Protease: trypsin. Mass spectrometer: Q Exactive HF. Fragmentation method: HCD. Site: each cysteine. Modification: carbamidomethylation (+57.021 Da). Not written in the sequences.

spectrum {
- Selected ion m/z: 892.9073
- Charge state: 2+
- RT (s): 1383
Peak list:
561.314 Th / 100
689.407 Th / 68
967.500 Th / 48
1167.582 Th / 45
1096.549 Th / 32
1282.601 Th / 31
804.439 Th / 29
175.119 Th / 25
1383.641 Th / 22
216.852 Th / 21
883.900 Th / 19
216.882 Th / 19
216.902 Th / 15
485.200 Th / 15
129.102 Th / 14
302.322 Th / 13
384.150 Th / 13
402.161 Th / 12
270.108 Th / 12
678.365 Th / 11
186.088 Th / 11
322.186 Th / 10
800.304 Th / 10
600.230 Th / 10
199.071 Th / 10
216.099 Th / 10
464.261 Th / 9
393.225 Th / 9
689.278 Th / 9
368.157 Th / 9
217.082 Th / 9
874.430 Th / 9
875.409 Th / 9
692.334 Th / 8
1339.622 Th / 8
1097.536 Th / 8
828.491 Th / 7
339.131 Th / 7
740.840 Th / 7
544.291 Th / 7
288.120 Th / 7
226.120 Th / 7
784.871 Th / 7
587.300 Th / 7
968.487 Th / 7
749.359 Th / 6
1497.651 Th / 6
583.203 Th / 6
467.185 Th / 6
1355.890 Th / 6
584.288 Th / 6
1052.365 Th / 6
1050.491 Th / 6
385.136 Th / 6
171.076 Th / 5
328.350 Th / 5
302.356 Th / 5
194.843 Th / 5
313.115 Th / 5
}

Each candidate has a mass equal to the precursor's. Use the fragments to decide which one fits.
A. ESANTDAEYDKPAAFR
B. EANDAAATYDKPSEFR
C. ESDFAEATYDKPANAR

It is A, ESANTDAEYDKPAAFR. In terms of matched b and y ions, the counts are 20 for A, 2 for B and 3 for C.

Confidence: firm, 99%
Ions assigned: 175.119 y1 | 322.186 y2 | 393.225 y3 | 464.261 y4 | 561.314 y5 | 689.407 y6 | 804.439 y7 | 967.500 y8 | 1096.549 y9 | 1167.582 y10 | 584.288 y10^2 | 1282.601 y11 | 1383.641 y12 | 692.334 y12^2 | 749.359 y13^2 | 784.871 y14^2 | 217.082 b2 | 288.120 b3 | 402.161 b4 | 689.278 b7 | 544.291 y5-NH3 | 740.840 y13-NH3^2 | 199.071 b2-H2O | 270.108 b3-H2O | 384.150 b4-H2O | 385.136 b4-NH3 | 485.200 b5-H2O | 600.230 b6-H2O | 800.304 b8-H2O | 883.900 parent-H2O^2 | 186.088 int(AN) | 216.099 int(NT)